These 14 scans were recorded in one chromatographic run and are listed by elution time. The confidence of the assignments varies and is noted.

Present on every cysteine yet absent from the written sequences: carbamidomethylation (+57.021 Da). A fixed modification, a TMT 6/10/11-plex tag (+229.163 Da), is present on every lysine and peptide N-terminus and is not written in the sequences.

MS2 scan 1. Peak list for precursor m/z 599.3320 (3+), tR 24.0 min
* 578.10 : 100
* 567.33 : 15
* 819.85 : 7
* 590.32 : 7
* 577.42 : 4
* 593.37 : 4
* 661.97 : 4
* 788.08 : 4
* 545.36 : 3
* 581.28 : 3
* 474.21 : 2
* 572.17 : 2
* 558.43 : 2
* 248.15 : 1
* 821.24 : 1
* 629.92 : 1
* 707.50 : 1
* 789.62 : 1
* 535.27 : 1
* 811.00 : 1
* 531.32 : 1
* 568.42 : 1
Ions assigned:
- 661.97: y8++
- 474.21: b2
- 545.36: b6++
Call: EDSGNKPM[Oxidation]SK
Chance of being right: 0.90
Also possible: none

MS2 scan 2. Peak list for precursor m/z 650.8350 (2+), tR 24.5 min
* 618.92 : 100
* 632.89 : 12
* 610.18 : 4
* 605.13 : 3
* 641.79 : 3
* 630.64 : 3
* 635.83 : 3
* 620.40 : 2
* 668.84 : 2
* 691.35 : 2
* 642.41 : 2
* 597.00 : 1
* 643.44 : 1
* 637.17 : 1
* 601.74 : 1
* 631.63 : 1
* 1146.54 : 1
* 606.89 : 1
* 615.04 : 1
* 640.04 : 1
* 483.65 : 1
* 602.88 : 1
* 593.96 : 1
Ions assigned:
- 610.18: y3
- 641.79: precursor-H2O++
Call: SMNESM[Oxidation]K
Chance of being right: 0.55
Also possible: none

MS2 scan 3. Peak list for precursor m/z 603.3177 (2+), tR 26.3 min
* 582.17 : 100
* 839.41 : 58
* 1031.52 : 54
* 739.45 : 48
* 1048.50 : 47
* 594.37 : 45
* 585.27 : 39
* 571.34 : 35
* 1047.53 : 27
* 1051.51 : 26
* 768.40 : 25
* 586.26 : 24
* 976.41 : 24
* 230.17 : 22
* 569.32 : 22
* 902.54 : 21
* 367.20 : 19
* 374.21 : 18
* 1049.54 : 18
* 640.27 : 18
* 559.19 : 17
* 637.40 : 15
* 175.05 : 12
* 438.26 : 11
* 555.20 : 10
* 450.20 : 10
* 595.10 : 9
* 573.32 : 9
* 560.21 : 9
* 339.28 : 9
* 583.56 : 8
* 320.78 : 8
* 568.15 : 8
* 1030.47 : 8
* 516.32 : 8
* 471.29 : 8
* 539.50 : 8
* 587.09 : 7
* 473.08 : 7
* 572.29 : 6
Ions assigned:
- 175.05: y1
- 637.40: y5
- 768.40: y6
- 839.41: y7
- 367.20: b1
- 438.26: b2
- 569.32: b3
- 640.27: b4
- 320.78: b4++
- 739.45: b5
- 902.54: b6
- 1031.52: b7
- 516.32: b7++
- 450.20: y3-NH3
- 339.28: a1
- 594.37: precursor-H2O++
Call: HAMAVYER
Chance of being right: 0.99
Also possible: none

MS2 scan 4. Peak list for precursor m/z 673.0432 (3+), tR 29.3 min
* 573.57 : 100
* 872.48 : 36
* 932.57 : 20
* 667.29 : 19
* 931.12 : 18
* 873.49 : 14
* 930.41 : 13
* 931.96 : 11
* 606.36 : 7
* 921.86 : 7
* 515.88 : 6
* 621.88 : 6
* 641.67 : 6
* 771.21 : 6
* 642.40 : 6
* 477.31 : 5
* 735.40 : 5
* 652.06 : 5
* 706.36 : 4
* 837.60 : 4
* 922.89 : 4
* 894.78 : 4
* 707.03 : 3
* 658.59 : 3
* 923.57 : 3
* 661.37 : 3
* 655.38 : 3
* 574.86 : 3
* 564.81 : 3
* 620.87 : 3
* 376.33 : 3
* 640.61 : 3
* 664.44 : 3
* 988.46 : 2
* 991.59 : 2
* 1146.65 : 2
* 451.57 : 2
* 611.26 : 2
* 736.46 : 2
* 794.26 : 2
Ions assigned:
- 376.33: y1
- 477.31: y2
- 606.36: y3
- 735.40: y4
- 872.48: y5
- 837.60: y10++
- 515.88: b5++
- 573.57: b6++
- 706.36: b8++
- 667.29: precursor-H2O+++
- 736.46: y4 M+1
- 873.49: y5 M+1
Call: NSLKEDHEETK
Chance of being right: 0.99
Also possible: none

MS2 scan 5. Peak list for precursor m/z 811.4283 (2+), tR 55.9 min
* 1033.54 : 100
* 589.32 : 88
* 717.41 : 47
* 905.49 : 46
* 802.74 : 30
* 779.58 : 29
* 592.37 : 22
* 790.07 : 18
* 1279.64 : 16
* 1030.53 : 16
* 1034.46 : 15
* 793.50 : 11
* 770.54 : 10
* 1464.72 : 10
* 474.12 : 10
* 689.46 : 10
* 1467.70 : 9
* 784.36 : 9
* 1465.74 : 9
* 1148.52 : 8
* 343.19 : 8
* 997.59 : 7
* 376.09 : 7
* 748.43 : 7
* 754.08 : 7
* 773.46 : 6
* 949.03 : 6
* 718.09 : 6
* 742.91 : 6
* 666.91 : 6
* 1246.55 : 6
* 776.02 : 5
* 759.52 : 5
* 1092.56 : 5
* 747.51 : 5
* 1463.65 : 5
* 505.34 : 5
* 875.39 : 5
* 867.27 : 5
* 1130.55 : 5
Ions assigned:
- 505.34: y2
- 592.37: y3
- 905.49: y6
- 1033.54: y8
- 1148.52: y9
- 1279.64: y10
- 343.19: b1
- 474.12: b2
- 589.32: b3
- 717.41: b5
- 1030.53: b8
- 1246.55: b10
- 1130.55: y9-H2O
- 689.46: a5
- 802.74: precursor-H2O++
- 1034.46: y8 M+1
Call: LMDGAPSESEK
Chance of being right: 0.99
Also possible: none

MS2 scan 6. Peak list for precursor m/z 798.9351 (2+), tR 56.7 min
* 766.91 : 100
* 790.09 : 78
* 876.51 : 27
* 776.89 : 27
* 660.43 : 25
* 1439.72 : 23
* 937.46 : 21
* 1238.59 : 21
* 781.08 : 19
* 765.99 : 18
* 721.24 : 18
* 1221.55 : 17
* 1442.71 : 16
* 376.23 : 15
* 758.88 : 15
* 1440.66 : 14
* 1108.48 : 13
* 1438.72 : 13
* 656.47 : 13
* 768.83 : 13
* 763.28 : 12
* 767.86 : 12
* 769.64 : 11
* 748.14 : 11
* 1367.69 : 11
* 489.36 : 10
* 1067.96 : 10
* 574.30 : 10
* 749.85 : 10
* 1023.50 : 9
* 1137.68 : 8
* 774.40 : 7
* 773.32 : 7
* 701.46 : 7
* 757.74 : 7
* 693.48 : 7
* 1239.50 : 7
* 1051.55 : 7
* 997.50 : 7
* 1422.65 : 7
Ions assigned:
- 376.23: y1
- 489.36: y2
- 660.43: y4
- 876.51: y6
- 1023.50: y7
- 1137.68: y8
- 1238.59: y9
- 574.30: b3
- 721.24: b4
- 937.46: b6
- 1108.48: b8
- 1221.55: b9
- 693.48: a4
- 790.09: precursor-H2O++
- 1239.50: y9 M+1
Call: ETNFSEGNLK
Chance of being right: 0.99
Also possible: none

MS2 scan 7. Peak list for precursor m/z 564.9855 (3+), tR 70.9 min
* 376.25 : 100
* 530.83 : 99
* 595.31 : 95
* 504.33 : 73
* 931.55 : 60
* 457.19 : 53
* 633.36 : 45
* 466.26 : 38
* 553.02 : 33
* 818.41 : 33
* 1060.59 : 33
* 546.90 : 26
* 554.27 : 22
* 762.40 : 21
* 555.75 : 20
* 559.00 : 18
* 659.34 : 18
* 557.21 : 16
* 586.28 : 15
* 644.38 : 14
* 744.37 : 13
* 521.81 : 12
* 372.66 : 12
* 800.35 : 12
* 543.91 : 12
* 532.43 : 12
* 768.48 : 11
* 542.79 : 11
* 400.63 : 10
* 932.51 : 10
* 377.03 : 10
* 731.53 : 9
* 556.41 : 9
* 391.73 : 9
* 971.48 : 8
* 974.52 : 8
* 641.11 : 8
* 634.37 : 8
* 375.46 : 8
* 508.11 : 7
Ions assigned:
- 376.25: y1
- 504.33: y2
- 633.36: y3
- 762.40: y4
- 557.21: b3
- 644.38: b4
- 731.53: b5
- 818.41: b6
- 931.55: b7
- 466.26: b7++
- 1060.59: b8
- 530.83: b8++
- 595.31: b9++
- 659.34: b10++
- 744.37: y4-H2O
- 457.19: b7-H2O++
- 521.81: b8-H2O++
- 586.28: b9-H2O++
- 559.00: precursor-H2O+++
- 634.37: y3 M+1
- 932.51: b7 M+1
Call: DVLSSSLEEQK
Chance of being right: 0.99
Also possible: none

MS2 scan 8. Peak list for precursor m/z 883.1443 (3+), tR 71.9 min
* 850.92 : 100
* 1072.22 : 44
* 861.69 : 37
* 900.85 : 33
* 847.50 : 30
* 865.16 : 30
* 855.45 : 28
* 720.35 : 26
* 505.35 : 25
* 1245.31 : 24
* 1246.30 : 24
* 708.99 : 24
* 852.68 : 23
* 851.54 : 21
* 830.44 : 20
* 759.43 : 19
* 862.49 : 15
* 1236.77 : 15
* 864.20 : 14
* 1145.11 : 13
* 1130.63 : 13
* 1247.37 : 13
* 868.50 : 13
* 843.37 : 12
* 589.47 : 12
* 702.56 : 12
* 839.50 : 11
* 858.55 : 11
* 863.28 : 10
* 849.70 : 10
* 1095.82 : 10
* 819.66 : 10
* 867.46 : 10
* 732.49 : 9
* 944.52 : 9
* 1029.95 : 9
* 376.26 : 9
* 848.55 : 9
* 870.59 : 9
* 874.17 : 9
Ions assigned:
- 376.26: y1
- 505.35: y2
- 847.50: y5
- 708.99: y8++
- 759.43: y9++
- 852.68: y11++
- 1029.95: y14++
- 1095.82: y15++
- 1145.11: y16++
- 589.47: b3
- 702.56: b4
- 944.52: b6
- 1130.63: b8
- 900.85: b12++
- 1072.22: b15++
- 830.44: b5 or y5-NH3
- 843.37: b11++ or y11-H2O++
- 848.55: y5 M+1
Call: EVMLQNGETPKDLNDEK
Chance of being right: 0.99
Also possible: none

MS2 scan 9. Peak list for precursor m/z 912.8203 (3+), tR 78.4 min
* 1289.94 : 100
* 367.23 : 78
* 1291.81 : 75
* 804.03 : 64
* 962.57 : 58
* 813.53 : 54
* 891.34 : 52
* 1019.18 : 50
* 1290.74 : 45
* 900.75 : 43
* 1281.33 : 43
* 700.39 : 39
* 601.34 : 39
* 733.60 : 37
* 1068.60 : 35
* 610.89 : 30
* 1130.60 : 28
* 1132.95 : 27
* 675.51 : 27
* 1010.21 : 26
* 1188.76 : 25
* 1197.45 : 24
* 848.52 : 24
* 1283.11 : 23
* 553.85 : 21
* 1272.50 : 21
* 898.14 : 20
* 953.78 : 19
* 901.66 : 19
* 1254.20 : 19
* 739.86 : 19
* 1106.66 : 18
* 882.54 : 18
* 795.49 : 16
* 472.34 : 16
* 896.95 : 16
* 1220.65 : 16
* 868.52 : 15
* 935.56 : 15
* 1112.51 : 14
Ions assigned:
- 733.60: y2
- 367.23: y2++
- 848.52: y3
- 935.56: y4
- 1106.66: y6
- 553.85: y6++
- 1220.65: y7
- 610.89: y7++
- 675.51: y8++
- 739.86: y9++
- 804.03: y11++
- 868.52: y12++
- 962.57: y14++
- 1019.18: y15++
- 1068.60: y16++
- 1132.95: y17++
- 1197.45: y18++
- 472.34: b2
- 601.34: b3
- 700.39: b4
- 813.53: b5
- 1130.60: b8
- 1010.21: y15-H2O++
- 1188.76: y18-H2O++
- 795.49: b5-H2O
- 882.54: b6-H2O
- 1112.51: b8-H2O
Call: LEEVLSTEGAEENGNSDKK
Chance of being right: 0.99
Also possible: none

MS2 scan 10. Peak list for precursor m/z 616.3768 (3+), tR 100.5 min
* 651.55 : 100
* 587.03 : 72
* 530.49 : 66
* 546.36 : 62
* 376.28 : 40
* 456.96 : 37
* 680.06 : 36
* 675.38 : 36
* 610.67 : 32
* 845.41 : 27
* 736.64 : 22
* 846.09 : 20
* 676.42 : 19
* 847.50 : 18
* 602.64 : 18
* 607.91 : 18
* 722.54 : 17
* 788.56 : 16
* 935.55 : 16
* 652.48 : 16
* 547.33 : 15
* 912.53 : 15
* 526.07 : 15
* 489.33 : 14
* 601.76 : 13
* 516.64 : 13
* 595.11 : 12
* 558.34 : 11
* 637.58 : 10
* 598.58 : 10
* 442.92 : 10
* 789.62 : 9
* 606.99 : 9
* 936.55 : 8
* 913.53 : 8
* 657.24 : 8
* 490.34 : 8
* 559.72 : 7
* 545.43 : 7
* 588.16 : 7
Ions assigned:
- 376.28: y1
- 489.33: y2
- 546.36: y3
- 675.38: y4
- 788.56: y5
- 935.55: y6
- 912.53: b6
- 456.96: b6++
- 530.49: b7++
- 587.03: b8++
- 651.55: b9++
- 680.06: b10++
- 736.64: b11++
- 610.67: precursor-H2O+++
- 547.33: y3 M+1
- 676.42: y4 M+1
- 789.62: y5 M+1
- 913.53: b6 M+1
- 936.55: y6 M+1
Call: ERGQLVFLEGLK
Chance of being right: 0.99
Also possible: none

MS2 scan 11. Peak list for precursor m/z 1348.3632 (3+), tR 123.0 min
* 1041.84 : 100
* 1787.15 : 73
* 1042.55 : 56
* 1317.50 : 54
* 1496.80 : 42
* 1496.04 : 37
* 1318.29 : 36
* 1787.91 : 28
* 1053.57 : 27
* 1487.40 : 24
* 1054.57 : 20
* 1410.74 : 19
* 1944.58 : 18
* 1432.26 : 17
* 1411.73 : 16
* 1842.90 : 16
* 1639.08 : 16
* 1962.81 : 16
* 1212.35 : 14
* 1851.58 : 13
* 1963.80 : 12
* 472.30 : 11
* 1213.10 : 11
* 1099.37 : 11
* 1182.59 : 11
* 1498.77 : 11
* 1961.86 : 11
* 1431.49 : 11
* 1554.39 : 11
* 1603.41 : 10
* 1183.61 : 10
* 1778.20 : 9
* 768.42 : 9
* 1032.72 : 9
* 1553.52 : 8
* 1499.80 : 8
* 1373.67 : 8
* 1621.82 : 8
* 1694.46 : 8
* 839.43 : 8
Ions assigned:
- 1498.77: y13
- 1041.84: y17++
- 1099.37: y18++
- 1212.35: y20++
- 1317.50: y22++
- 1431.49: y24++
- 1496.04: y25++
- 1553.52: y26++
- 472.30: b2
- 768.42: b5
- 839.43: b6
- 1053.57: b8
- 1182.59: b9
- 1410.74: b11
- 1961.86: b16
- 1032.72: y17-H2O++
- 1054.57: b8 M+1
- 1183.61: b9 M+1
- 1411.73: b11 M+1
- 1499.80: y13 M+1
- 1962.81: b16 M+1
Call: IEPAQAVDEVEPLPEDYYTRPVNLTEVTTLQQR
Chance of being right: 0.90
Also possible: none

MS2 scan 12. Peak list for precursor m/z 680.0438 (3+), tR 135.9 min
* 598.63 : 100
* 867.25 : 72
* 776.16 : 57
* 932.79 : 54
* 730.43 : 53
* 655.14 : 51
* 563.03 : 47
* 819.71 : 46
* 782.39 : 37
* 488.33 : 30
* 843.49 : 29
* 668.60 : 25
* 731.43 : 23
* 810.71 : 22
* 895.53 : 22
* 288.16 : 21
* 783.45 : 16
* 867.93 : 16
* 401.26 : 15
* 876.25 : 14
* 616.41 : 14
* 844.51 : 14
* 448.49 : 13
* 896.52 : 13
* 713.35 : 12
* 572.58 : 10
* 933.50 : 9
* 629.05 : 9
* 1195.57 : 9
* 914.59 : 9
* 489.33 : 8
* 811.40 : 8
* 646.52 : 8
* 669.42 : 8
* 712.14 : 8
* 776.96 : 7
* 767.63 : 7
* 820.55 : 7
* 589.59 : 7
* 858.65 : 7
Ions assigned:
- 288.16: y2
- 401.26: y3
- 488.33: y4
- 616.41: y5
- 730.43: y6
- 843.49: y7
- 914.59: y8
- 572.58: y10++
- 629.05: y11++
- 782.39: b4
- 895.53: b5
- 563.03: b7++
- 1195.57: b8
- 598.63: b8++
- 655.14: b9++
- 712.14: b10++
- 776.16: b11++
- 819.71: b12++
- 876.25: b13++
- 932.79: b14++
- 713.35: y6-NH3
- 589.59: b8-H2O++
- 810.71: b12-H2O++
- 867.25: b13-H2O++
- 489.33: y4 M+1
- 731.43: y6 M+1
- 783.45: b4 M+1
- 844.51: y7 M+1
- 896.52: b5 M+1
Call: YEFILNDALNQSIIR
Chance of being right: 0.99
Also possible: none

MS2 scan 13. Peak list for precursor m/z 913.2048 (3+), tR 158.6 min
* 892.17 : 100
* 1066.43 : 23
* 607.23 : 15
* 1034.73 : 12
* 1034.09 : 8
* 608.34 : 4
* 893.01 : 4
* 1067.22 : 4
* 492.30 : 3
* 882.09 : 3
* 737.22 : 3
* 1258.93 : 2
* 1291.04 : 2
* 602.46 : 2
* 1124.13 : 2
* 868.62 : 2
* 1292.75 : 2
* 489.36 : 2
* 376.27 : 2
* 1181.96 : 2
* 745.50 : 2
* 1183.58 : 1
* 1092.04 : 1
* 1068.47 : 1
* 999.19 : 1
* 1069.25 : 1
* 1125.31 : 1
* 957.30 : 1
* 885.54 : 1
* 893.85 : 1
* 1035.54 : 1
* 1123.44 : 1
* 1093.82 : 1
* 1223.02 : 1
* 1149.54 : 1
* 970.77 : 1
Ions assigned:
- 602.46: y3
- 737.22: y9++
- 1066.43: y15++
- 1124.13: y16++
- 492.30: b2
- 607.23: b3
- 608.34: b3 M+1
Call: FDDPGLM[Oxidation]LMGFKPLVLLK
Chance of being right: 0.50
Also possible: FDDPGLMLM[Oxidation]GFKPLVLLK (0.35)
The doubt is over which residue is modified.

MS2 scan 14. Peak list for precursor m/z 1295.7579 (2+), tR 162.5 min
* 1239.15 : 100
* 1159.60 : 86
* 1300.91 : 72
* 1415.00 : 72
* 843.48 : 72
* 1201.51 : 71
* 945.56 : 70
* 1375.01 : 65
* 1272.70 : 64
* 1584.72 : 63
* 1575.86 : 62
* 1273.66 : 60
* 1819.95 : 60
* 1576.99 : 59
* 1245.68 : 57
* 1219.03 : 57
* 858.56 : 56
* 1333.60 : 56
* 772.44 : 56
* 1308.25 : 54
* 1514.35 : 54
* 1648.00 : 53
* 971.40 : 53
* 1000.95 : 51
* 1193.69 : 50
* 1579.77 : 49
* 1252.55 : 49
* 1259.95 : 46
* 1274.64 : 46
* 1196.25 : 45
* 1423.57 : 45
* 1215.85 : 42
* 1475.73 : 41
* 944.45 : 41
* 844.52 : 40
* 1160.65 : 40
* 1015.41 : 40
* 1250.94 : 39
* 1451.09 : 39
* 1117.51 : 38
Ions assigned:
- 858.56: y6
- 971.40: y7
- 1159.60: y9
- 1272.70: y10
- 1575.86: y13
- 772.44: b5
- 843.48: b6
- 944.45: b7
- 1015.41: b8
- 844.52: b6 M+1
- 1160.65: y9 M+1
- 1273.66: y10 M+1
- 1576.99: y13 M+1
Call: SVENLATATTTLTSLAQLLGK
Chance of being right: 0.90
Also possible: none

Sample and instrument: The sample was sourced from Homo sapiens. The sample: fraction: 18. Enzyme: trypsin. MS2 spectra: CID, acquired on Orbitrap Fusion Lumos. MS2 resolution: low (0.5 m/z tolerance).